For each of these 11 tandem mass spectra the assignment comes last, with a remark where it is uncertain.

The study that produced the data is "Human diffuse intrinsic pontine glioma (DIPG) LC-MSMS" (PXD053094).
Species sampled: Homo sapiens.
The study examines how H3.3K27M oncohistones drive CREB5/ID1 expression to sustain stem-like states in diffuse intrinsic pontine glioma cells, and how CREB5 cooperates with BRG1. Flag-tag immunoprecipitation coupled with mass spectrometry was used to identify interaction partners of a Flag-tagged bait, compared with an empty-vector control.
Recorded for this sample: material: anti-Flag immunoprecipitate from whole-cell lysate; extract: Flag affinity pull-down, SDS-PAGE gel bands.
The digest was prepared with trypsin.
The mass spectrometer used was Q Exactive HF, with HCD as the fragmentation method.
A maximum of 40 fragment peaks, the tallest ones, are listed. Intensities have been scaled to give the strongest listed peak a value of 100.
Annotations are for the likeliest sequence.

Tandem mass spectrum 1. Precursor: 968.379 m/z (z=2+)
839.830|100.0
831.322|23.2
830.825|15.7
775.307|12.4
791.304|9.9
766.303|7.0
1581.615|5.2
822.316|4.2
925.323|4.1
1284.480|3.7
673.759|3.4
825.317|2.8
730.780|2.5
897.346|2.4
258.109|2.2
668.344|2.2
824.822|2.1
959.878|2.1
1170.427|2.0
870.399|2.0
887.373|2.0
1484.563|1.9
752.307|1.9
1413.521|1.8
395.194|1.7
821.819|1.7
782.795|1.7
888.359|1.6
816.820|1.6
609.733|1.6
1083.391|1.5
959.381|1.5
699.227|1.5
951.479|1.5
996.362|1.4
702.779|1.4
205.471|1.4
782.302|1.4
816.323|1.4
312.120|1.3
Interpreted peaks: {"699.227": "y7", "925.323": "y9 +PE", "996.362": "y10 +A", "1083.391": "y11 +S", "1170.427": "y12 +S", "1284.480": "y13 +N", "1413.521": "y14 +E", "1484.563": "y15 +A", "1581.615": "y16 +P", "258.109": "b3 +AAD", "959.381": "precursor-18^2", "959.878": "precursor-17^2"}
Interpretation: AADPPAENSSAPEAEQGGAE and a calcium ion in place of two protons (+37.947 Da), position not fixed by the fragments
Probability correct: 0.40

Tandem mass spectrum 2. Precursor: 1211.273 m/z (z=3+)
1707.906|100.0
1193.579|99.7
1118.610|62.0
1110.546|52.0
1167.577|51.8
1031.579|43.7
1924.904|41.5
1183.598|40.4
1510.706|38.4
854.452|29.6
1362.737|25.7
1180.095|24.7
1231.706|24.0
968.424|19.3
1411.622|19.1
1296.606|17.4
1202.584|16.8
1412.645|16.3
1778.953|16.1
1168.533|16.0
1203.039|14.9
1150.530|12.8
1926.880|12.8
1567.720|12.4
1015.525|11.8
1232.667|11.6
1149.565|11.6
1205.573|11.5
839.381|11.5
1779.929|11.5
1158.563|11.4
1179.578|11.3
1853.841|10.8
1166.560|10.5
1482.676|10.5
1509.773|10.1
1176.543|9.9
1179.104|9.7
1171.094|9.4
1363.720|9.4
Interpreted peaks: {"1031.579": "y10", "1118.610": "y11 +S", "1231.706": "y12 +I", "1362.737": "y13 +M", "1509.773": "y14 +F", "1707.906": "y16 +PT", "854.452": "y16^2", "1778.953": "y17 +A", "839.381": "b8", "968.424": "b9 +E", "1168.533": "b11 +SL", "1296.606": "b12 +Q", "1411.622": "b13 +D", "1510.706": "b14 +V", "1567.720": "b15 +G", "1853.841": "b18 +QSA", "1924.904": "b19 +A", "1150.530": "b11-18", "1205.573": "precursor-17^3"}
Interpretation: GISEDSHLESLQDVGQSAAPTFMISPETVTGTGK(+14.02)K
Probability correct: 0.20
Other candidates: GISEDSHLESLQDVGQSAAPTFMISPE(+14.02)TVTGTGKK (prob. 0.15)
Localization is not certain.

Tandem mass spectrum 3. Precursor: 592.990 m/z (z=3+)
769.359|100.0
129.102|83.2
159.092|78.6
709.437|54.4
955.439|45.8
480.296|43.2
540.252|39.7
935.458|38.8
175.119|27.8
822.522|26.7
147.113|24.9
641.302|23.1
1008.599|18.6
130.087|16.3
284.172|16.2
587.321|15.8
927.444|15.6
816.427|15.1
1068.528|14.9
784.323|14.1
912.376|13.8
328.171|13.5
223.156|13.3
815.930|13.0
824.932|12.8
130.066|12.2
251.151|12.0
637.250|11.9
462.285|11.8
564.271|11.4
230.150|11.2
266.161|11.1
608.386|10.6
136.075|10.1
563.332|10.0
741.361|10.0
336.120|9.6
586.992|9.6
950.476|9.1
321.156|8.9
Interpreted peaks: {"147.113": "y1 +K", "284.172": "y2 +H", "480.296": "y4 +PV", "608.386": "y5 +K", "709.437": "y6 +T", "822.522": "y7 +I", "1008.599": "y8 +W", "328.171": "b2 +(+57.02)-RN", "540.252": "b4 +PD", "641.302": "b5 +T", "321.156": "b5^2", "769.359": "b6 +Q", "955.439": "b7 +W", "1068.528": "b8 +I", "815.930": "b13^2", "129.102": "y1-18", "130.087": "y1-17", "266.161": "y2-18", "462.285": "y4-18", "741.361": "a6", "927.444": "a7", "586.992": "precursor-18^3", "587.321": "precursor-17^3", "230.150": "int. TK", "159.092": "imm(W)", "816.427": "b13^2 iso1"}
Interpretation: (+57.02)-RNPDTQWITKPVHK
Probability correct: 0.70

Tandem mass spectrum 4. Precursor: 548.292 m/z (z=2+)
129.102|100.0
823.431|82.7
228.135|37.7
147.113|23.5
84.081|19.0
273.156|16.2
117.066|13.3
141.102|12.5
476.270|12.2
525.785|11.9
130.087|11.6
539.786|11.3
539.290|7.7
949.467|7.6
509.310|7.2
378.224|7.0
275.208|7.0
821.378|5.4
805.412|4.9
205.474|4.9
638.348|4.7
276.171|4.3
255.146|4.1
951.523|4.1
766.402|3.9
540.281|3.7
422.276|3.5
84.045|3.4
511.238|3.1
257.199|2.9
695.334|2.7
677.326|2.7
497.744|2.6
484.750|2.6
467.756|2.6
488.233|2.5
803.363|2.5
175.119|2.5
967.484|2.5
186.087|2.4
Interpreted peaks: {"147.113": "y1 +K", "275.208": "y2 +K", "422.276": "y3 +F", "509.310": "y4 +S", "638.348": "y5 +E", "766.402": "y6 +Q", "823.431": "y7 +G", "951.523": "y8 +K", "476.270": "y8^2", "273.156": "b2 +(+57.02)-SK", "821.378": "b7", "949.467": "b8 +K", "129.102": "y1-18", "130.087": "y1-17", "257.199": "y2-18", "805.412": "y7-18", "467.756": "y8-17^2", "255.146": "b2-18", "803.363": "b7-18", "117.066": "a1", "539.290": "precursor-18^2", "539.786": "precursor-17^2", "186.087": "int. GQ", "276.171": "int. FK", "84.045": "imm(E-18)", "84.081": "imm(K-17)"}
Interpretation: (+57.02)-SKGQESFKK
Probability correct: 0.75

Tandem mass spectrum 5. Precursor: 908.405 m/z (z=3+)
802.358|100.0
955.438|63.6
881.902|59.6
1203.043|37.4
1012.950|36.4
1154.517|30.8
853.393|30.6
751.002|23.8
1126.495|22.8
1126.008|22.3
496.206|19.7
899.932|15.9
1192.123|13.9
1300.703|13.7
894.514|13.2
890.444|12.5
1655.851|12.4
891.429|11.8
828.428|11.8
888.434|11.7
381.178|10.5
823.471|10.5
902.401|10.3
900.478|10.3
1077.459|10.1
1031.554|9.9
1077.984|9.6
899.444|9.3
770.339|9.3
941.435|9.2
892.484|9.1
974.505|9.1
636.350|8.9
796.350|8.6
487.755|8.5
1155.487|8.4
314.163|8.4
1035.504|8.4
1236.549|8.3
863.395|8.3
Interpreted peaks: {"636.350": "y6", "888.434": "y8 +HD", "1035.504": "y9 +F", "902.401": "precursor-17^3"}
Interpretation: HTC(+71.04)EQGDGVGPYGWEFHDGLSFGR at M+1
Probability correct: 0.60
Other candidates: GGGDQGYGSGRYYDSRPGGYGYGYGR at M+1 (prob. 0.05)
Different peptides fit this precursor.

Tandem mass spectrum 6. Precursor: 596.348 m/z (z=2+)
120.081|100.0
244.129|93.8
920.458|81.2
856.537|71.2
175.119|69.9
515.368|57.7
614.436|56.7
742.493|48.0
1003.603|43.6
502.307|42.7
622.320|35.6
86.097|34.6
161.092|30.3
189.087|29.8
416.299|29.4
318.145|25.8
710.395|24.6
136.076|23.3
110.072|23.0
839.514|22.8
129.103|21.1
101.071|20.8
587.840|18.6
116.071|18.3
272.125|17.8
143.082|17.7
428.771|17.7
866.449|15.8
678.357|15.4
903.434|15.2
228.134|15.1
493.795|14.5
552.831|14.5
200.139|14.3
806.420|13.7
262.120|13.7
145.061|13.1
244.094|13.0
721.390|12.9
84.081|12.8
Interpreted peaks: {"175.119": "y1 +R", "416.299": "y3 +LK", "515.368": "y4 +V", "614.436": "y5 +V", "742.493": "y6 +Q", "856.537": "y7 +N", "428.771": "y7^2", "1003.603": "y8 +F", "502.307": "y8^2", "552.831": "y9^2 +T", "189.087": "b2 +ST", "839.514": "y7-17", "493.795": "y8-17^2", "318.145": "b3-18", "161.092": "a2", "200.139": "int. QV-28", "228.134": "int. QV", "262.120": "int. FN", "84.081": "imm(K-17)", "86.097": "imm(L/I)", "101.071": "imm(Q)", "120.081": "imm(F)"}
Interpretation: STFNQVVLKR
Probability correct: 0.99
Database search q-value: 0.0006; Residues whose order the peaks leave open: L8-K9

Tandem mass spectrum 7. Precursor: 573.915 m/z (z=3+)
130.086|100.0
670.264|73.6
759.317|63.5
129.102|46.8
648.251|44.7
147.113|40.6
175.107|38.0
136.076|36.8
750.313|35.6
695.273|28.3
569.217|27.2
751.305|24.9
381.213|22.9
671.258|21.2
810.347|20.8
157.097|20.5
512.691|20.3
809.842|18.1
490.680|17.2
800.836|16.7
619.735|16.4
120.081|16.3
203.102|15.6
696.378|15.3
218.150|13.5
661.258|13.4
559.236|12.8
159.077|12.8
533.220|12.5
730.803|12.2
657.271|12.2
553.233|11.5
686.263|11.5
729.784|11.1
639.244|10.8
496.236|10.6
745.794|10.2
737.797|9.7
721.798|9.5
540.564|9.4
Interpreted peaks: {"147.113": "y1 +K", "218.150": "y2 +A", "381.213": "y3 +Y", "496.236": "y4 +D", "657.271": "y11^2", "730.803": "y12^2 +F", "759.317": "y13^2 +G", "809.842": "y14^2 +T", "203.102": "b2 +TT", "129.102": "y1-18", "130.086": "y1-17", "721.798": "y12-18^2", "750.313": "y13-18^2", "800.836": "y14-18^2", "175.107": "a2", "159.077": "int. TG", "120.081": "imm(F)", "136.076": "imm(Y)", "810.347": "y14^2 iso1"}
Interpretation: TTGFGMIYDSLDYAK + a calcium ion in place of two protons (+37.947 Da) (site open)
Probability correct: 0.90

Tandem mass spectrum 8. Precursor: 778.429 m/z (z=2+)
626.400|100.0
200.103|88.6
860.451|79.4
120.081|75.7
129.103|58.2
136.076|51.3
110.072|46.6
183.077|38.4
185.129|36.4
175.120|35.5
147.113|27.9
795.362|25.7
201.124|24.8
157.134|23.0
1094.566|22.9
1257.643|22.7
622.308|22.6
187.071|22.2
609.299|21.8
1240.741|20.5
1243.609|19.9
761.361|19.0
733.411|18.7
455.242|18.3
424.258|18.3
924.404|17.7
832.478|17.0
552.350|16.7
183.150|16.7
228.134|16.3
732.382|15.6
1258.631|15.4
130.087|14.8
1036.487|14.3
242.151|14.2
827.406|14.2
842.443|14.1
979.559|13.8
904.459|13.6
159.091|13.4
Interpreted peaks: {"147.113": "y1 +K", "733.411": "y6", "832.478": "y7 +V", "979.559": "y8 +F", "1094.566": "y9 +D", "1257.643": "y10 +Y", "185.129": "b2 +LA", "129.103": "y1-18", "130.087": "y1-17", "157.134": "a2", "120.081": "imm(F)", "136.076": "imm(Y)"}
Interpretation: LALYDFVVEETKK at M+1
Probability correct: 0.99
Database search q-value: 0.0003; Residues whose order the peaks leave open: L1-A2, V8-K12

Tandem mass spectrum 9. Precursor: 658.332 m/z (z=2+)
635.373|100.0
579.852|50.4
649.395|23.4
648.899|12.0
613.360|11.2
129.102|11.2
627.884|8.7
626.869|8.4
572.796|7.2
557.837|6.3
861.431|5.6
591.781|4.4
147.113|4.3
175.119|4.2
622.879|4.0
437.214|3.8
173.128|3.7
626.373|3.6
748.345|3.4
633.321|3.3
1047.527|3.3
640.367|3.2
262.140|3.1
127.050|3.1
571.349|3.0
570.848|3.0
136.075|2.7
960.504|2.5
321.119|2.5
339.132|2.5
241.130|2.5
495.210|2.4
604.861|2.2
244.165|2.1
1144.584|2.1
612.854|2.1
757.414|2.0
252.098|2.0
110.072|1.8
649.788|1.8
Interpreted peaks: {"262.140": "y2 +KD", "633.321": "y5 +KQD", "748.345": "y6 +D", "861.431": "y7 +I", "960.504": "y8 +V", "1047.527": "y9 +S", "1144.584": "y10 +P", "572.796": "y10^2", "252.098": "b2-17", "339.132": "b3-17", "437.214": "b4-18", "241.130": "a2"}
Interpretation: (+57.02)-NPSVIDKQDKD
Probability correct: 0.40

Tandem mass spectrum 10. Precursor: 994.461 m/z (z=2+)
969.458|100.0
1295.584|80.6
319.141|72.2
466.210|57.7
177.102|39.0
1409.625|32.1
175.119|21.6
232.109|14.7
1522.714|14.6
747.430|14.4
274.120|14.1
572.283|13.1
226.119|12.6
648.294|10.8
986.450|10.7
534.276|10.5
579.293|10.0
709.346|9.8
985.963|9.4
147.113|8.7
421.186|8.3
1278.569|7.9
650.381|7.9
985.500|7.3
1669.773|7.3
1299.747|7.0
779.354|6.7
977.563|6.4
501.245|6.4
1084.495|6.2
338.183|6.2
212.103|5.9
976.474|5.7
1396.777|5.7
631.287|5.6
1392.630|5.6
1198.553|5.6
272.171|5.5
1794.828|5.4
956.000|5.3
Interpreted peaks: {"175.119": "y1 +R", "338.183": "y2 +Y", "501.245": "y3 +Y", "572.283": "y4 +A", "709.346": "y5 +H", "969.458": "y7 +PY", "1084.495": "y8 +D", "1295.584": "y10 +PN", "648.294": "y10^2", "1409.625": "y11 +N", "1522.714": "y12 +L", "1669.773": "y13 +F", "319.141": "b2 +(+57.02)-FN", "466.210": "b3 +F", "579.293": "b4 +L", "1278.569": "y10-17", "177.102": "a1", "212.103": "int. NP"}
Interpretation: (+57.02)-FNFLNPNDPYHAYYR
Probability correct: 0.70

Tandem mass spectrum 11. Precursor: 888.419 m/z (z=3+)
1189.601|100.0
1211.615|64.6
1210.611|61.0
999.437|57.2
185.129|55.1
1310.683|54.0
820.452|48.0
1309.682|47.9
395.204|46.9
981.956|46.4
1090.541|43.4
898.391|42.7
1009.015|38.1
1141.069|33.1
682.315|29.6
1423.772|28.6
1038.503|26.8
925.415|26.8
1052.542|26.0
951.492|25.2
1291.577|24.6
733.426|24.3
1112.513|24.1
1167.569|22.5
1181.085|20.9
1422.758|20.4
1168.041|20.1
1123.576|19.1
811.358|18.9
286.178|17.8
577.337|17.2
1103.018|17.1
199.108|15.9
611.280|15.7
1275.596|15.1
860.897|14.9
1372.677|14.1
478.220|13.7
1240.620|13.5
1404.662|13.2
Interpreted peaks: {"395.204": "y3 +YGR", "611.280": "y5 +TD", "682.315": "y6 +A", "811.358": "y7 +E", "898.391": "y8 +S", "999.437": "y9 +T", "1112.513": "y10 +L", "1372.677": "y12 +LF", "860.897": "y15^2 +NPD(+21.98)", "925.415": "y16^2 +E", "981.956": "y17^2 +L", "1038.503": "y18^2 +I", "1103.018": "y19^2 +E", "1291.577": "b11", "1404.662": "b12 +L"}
Interpretation: LSEEEILENPDLFLTSEATDYGR with a sodium ion in place of a proton (+21.982 Da); the site is not settled
Probability correct: 0.90